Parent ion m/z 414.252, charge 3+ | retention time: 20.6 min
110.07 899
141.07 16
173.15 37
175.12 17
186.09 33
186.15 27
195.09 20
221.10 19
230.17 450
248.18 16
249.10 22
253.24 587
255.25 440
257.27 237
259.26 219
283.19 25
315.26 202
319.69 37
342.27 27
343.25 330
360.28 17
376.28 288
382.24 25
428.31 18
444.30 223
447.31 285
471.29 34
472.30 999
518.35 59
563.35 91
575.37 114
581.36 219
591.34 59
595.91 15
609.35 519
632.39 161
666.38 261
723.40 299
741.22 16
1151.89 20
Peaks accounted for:
376.28,y_1 +K[TMT6plex]
447.31,y_2 +A
518.35,y_3 +A
575.37,y_4 +G
632.39,y_5 +G
343.25,b_1 +[TMT6plex]-I
472.30,b_2 +E
609.35,b_3 +H
666.38,b_4 +G
723.40,b_5 +G
591.34,b_3-H2O
315.26,a_1
444.30,a_2
581.36,a_3
186.09,internal GGA
195.09,internal HG
110.07,immonium H
230.17,intact tag
Potential peptides:
1. [TMT6plex]-IEHGGAAK[TMT6plex] 0.99
Modified residues: a TMT 6/10/11-plex tag on the N-terminus and a TMT 6/10/11-plex tag on K8 | Chemical formula: C49[13C]8H95N13[15N]2O15 | Monoisotopic mass: 1239.7341 Da | Intensity explained: 73% | Backbone bonds with an ion: 7 of 7 | From protein: Polyadenylate-binding protein (KIW84_051447, A0A9D4WMI5) | Protein positions: 555-562 | Organism: Pisum sativum | Neutral mass: 1239.734 Da

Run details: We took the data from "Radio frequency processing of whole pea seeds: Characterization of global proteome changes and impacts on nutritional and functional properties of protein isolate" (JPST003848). Biological source: Lathyrus oleraceus subsp. oleraceus. Experimental condition: material: seed protein isolate. For digestion, trypsin was used. Mass spectrometer: Q Exactive.